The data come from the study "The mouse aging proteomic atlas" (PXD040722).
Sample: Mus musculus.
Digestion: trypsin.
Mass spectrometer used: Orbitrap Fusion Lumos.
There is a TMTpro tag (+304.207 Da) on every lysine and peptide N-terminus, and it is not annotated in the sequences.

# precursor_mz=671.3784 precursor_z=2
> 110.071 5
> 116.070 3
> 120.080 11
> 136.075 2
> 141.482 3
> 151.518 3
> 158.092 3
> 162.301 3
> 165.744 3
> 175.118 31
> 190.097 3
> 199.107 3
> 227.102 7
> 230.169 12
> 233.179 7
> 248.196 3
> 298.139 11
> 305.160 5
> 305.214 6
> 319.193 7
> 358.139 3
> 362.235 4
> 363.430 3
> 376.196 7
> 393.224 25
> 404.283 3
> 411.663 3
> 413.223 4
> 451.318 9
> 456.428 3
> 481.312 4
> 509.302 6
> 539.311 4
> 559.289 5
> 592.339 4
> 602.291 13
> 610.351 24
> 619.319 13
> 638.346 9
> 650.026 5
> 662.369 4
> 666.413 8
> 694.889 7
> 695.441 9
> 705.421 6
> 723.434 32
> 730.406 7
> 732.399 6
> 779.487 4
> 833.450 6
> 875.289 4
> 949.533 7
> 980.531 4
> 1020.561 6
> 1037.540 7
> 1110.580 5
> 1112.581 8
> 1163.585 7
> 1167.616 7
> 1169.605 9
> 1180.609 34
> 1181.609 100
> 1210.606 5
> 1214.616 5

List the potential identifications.
GFTIPEAFR [99%]

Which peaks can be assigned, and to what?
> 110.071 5 ?
> 116.070 3 ?
> 120.080 11 Imm-F
> 136.075 2 ?
> 141.482 3 ?
> 151.518 3 ?
> 158.092 3 y1-NH3
> 162.301 3 ?
> 165.744 3 ?
> 175.118 31 y1
> 190.097 3 ?
> 199.107 3 ?
> 227.102 7 ?
> 230.169 12 ?
> 233.179 7 ?
> 248.196 3 ?
> 298.139 11 int. PEA
> 305.160 5 y2-NH3
> 305.214 6 whole tag
> 319.193 7 ?
> 358.139 3 ?
> 362.235 4 b1
> 363.430 3 ?
> 376.196 7 y3-NH3
> 393.224 25 y3
> 404.283 3 ?
> 411.663 3 ?
> 413.223 4 ?
> 451.318 9 ?
> 456.428 3 ?
> 481.312 4 a2
> 509.302 6 b2
> 539.311 4 ?
> 559.289 5 ?
> 592.339 4 b3-H2O
> 602.291 13 y5-NH3
> 610.351 24 b3
> 619.319 13 y5
> 638.346 9 ?
> 650.026 5 ?
> 662.369 4 p-H2O(2+)
> 666.413 8 ?
> 694.889 7 ?
> 695.441 9 a4
> 705.421 6 b4-H2O
> 723.434 32 b4
> 730.406 7 ?
> 732.399 6 y6
> 779.487 4 ?
> 833.450 6 y7
> 875.289 4 ?
> 949.533 7 b6
> 980.531 4 ?
> 1020.561 6 b7
> 1037.540 7 ?
> 1110.580 5 ?
> 1112.581 8 ?
> 1163.585 7 ?
> 1167.616 7 ?
> 1169.605 9 ?
> 1180.609 34 ?
> 1181.609 100 ?
> 1210.606 5 ?
> 1214.616 5 ?

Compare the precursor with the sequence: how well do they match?
The m/z calculates to 671.3779, so the error is +0.7 ppm.

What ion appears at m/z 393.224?
m/z 393.224 is identified as y3, representing the last 3 residues (AFR), charge 1+.

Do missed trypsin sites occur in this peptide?
Zero missed sites.

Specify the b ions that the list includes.
b1, b2, b3, b4, b6 and b7.